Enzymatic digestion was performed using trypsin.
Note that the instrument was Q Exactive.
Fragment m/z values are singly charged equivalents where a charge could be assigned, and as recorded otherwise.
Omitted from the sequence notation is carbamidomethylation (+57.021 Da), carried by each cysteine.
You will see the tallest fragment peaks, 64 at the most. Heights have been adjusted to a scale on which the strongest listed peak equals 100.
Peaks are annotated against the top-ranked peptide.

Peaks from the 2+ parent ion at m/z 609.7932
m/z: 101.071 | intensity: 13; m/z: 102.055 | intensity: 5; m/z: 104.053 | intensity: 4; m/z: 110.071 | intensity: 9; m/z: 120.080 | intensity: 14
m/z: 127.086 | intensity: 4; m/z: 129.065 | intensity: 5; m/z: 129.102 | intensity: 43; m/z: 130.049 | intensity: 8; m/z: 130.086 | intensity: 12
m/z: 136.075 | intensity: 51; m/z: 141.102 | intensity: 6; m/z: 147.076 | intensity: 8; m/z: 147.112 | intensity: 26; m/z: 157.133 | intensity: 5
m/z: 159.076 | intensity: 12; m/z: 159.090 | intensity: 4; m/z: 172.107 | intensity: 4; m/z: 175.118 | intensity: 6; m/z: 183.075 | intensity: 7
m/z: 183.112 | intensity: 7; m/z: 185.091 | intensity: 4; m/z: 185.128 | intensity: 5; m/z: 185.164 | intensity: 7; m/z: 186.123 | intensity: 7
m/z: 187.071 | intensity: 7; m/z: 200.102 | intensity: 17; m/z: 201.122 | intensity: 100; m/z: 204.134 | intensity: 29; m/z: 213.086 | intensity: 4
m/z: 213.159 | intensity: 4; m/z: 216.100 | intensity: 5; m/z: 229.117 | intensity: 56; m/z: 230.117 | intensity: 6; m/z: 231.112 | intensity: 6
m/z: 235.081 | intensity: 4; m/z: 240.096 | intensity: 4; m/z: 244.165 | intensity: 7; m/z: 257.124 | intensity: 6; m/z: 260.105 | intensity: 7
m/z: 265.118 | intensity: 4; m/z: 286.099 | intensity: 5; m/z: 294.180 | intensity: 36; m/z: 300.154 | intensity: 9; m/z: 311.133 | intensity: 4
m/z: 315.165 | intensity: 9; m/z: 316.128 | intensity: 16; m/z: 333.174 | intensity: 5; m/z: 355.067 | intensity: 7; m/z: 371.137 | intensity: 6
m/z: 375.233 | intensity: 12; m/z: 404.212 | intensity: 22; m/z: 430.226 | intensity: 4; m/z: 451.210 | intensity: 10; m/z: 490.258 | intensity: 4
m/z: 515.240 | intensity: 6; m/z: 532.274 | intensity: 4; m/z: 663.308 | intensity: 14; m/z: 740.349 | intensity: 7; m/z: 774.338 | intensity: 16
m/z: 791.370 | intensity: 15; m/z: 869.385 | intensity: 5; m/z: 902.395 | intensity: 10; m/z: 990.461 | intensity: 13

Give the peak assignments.
ion	m/z
a2	201.122
b2	229.117
y1-H2O	129.102
y2	204.134
y1	147.112
y4	404.212
int. AQ	200.102
y7-NH3	774.338
y7	791.370
y6	663.308
Imm-Q	101.071
y9	990.461
int. EG-CO	159.076
y1-NH3	130.086
y8-NH3	902.395
y8-H2O 2+	451.210
y3-H2O	315.165
b3	300.154
int. EG	187.071
int. QM	260.105
y2-H2O	186.123
int. QQ	257.124
y5-NH3	515.240
b8-NH3	869.385
int. LA-CO	157.133
int. LA	185.128
y3	333.174
Imm-E	102.055
y5	532.274
int. AQ-CO	172.107
Imm-M	104.053

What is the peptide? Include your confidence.
* DLAQQMQAEGK [99%]

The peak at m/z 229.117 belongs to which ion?
m/z 229.117 represents b2, namely the first 2 residues (DL), charge 1+.

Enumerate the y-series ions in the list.
y1, y2, y3, y4, y5, y6, y7 and y9.

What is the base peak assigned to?
Peak at m/z 201.122, assigned a2: the first 2 residues (DL), charge 1+, minus CO.